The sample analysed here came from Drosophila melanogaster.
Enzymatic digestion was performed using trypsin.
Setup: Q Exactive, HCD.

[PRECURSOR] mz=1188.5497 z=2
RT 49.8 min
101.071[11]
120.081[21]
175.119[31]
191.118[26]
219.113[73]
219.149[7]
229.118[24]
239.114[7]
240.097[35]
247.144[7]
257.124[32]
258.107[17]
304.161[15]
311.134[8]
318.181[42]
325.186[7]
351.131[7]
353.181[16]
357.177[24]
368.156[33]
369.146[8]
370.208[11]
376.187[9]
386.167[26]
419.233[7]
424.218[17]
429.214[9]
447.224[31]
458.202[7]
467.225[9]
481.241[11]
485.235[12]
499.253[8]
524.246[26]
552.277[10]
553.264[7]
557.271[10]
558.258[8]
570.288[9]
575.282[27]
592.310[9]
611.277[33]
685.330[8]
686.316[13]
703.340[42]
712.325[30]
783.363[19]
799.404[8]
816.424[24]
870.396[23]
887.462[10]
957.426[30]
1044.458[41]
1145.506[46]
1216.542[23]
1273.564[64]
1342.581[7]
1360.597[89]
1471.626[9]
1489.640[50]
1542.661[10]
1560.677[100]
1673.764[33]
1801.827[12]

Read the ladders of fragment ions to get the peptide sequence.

Precursor: m/z 1188.5497; charge: 2+; neutral mass: 2375.085 Da.

Reading from the C-terminal end, the y series starts at water plus a proton (19.018):
y1 175.119: +156.101 = R
y2 304.161: +129.042 = E
y3 467.225: +163.064 = Y
y4 524.246: +57.021 = G
y5 611.277: +87.031 = S
y6 712.325: +101.048 = T
y7 783.363: +71.038 = A
y8 870.396: +87.033 = S
y9 957.426: +87.030 = S
y10 1044.458: +87.032 = S
y11 1145.506: +101.048 = T
y12 1216.542: +71.036 = A
y13 1273.564: +57.022 = G
y14 1360.597: +87.033 = S
y15 1489.640: +129.043 = E
y16 1560.677: +71.037 = A
y17 1673.764: +113.087 = L/I
y18 1801.827: +128.063 = Q
Going from the last y ion to the whole peptide (MH+): 574.27 = a gap of unknown composition

b ladder (N-terminus first), start = proton (1.007):
b2 219.113: +218.106 = a gap, perhaps A + F
b3 318.181: +99.068 = V
b4 447.224: +129.043 = E
b5 575.282: +128.058 = Q
b6 703.340: +128.058 = Q
b7 816.424: +113.084 = L/I
b8 887.462: +71.038 = A

From these steps alone: [218.106 Da]VEQQLAESGATSSSATSGYER. L is written for L/I.

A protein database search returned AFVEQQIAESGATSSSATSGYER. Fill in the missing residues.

The gap of 218.106 is AF, calculated 218.106.
Calculated mass 2375.088 Da; observed 2375.085 Da.

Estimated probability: 99%
Assignments: 101.07 is Q immonium | 120.08 is F immonium | 175.12 is y1 | 191.12 is a2 | 219.11 is b2 | 219.15 is int FV-CO | 229.12 is int VE | 240.10 is int EQ-H2O | 247.14 is int FV | 257.12 is int QQ | 258.11 is int EQ | 304.16 is y2 | 318.18 is b3 | 357.18 is int VEQ | 368.16 is int EQQ-H2O | 370.21 is int QQI | 376.19 is int FVE | 386.17 is int EQQ | 429.21 is b4-H2O | 447.22 is b4 | 467.23 is y3 | 485.24 is int VEQQ | 499.25 is int EQQI | 524.25 is y4 | 557.27 is b5-H2O | 558.26 is b5-NH3 | 575.28 is b5 | 611.28 is y5 | 685.33 is b6-H2O | 686.32 is b6-NH3 | 703.34 is b6 | 712.33 is y6 | 783.36 is y7 | 799.40 is b7-NH3 | 816.42 is b7 | 870.40 is y8 | 887.46 is b8 | 957.43 is y9 | 1044.46 is y10 | 1145.51 is y11 | 1216.54 is y12 | 1273.56 is y13 | 1342.58 is y14-H2O | 1360.60 is y14 | 1471.63 is y15-H2O | 1489.64 is y15 | 1542.66 is y16-H2O | 1560.68 is y16 | 1673.76 is y17 | 1801.83 is y18